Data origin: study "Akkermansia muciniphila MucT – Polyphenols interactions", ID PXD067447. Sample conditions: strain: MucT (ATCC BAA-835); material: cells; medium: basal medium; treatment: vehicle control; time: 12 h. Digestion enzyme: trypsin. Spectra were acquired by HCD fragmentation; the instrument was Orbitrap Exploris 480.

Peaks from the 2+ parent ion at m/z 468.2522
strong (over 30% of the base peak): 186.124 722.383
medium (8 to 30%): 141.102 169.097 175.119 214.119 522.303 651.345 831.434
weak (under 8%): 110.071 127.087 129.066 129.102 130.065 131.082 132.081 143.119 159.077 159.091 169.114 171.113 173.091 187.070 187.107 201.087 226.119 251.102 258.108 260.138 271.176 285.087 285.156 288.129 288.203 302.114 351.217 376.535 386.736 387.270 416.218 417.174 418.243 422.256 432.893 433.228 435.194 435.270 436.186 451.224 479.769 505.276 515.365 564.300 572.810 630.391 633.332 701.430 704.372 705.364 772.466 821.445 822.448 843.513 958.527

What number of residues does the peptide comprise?
Length: 8 residues.

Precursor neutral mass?
In daltons, 934.490, from (m/z − 1.00728) × 2.

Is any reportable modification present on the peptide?
No modifications to list.

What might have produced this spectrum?
NVAESFIR [high, 99%]

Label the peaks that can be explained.
| m/z | ion |
|---|---|
| 175.12 | y(1) |
| 288.20 | y(2) |
| 435.27 | y(3) |
| 522.30 | y(4) |
| 651.35 | y(5) |
| 722.38 | y(6) |
| 821.45 | y(7) |
| 214.12 | b(2) |
| 285.16 | b(3) |
| 271.18 | y(2)-NH3 |
| 418.24 | y(3)-NH3 |
| 505.28 | y(4)-NH3 |
| 633.33 | y(5)-H2O |
| 704.37 | y(6)-H2O |
| 186.12 | a(2) |
| 143.12 | internal VA-CO |
| 171.11 | internal VA |
| 173.09 | internal AE-CO |
| 201.09 | internal AE |
Likely also present: ASTWDAAADKVIR, charge 3, m/z 468.58; its peaks: b(2) 159.08, y(3) 387.27, y(4) 515.37, y(5) 630.39, y(6) 701.43, y(7) 772.47, y(9) 958.53